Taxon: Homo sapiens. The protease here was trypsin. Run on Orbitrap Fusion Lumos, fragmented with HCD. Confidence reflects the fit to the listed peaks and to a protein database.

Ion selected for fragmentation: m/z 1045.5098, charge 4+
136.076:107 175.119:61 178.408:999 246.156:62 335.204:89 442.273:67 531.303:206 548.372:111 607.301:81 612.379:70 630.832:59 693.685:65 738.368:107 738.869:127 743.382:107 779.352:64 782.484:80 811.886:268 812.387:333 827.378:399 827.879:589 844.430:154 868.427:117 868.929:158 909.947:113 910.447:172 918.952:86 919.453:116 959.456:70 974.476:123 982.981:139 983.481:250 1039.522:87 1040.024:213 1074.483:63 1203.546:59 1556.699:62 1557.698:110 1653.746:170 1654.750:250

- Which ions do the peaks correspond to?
  - y1 +R, 175.119
- y2 +A, 246.156
- y4 +WV, 531.303
- y6 +PD, 743.382
- y7 +T, 844.430
- y8 +D, 959.456
- y9 +D, 1074.483
- y13, 1556.699
- y14 +P, 1653.746
- y14^2, 827.378
- b1 +[+304.2071]-H, 442.273
- b3 +GI, 612.379
- b4^2 +G, 335.204
- b5 +L, 782.484
- b12^2, 738.368
- b13^2 +M[+15.9949], 811.886
- b14^2 +I, 868.427
- b15^2 +T, 918.952
- b16^2 +Q, 982.981
- b17^2 +L, 1039.522
- b15-18^2, 909.947
- b16-17^2, 974.476
- imm(Y), 136.076
- b12^2 13C, 738.869
- b13^2 13C, 812.387
- y14^2 13C, 827.879
- b14^2 13C, 868.929
- b15-18^2 13C, 910.447
- b15^2 13C, 919.453
- b16^2 13C, 983.481
- b17^2 13C, 1040.024
- y13 13C, 1557.698
- y14 13C, 1654.750

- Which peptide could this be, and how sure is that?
  [+304.2071]-HGIGLSTSSDSEM[+15.9949]ITQLLAYTPPQEQDDTPDWVAR
Conf.: 99%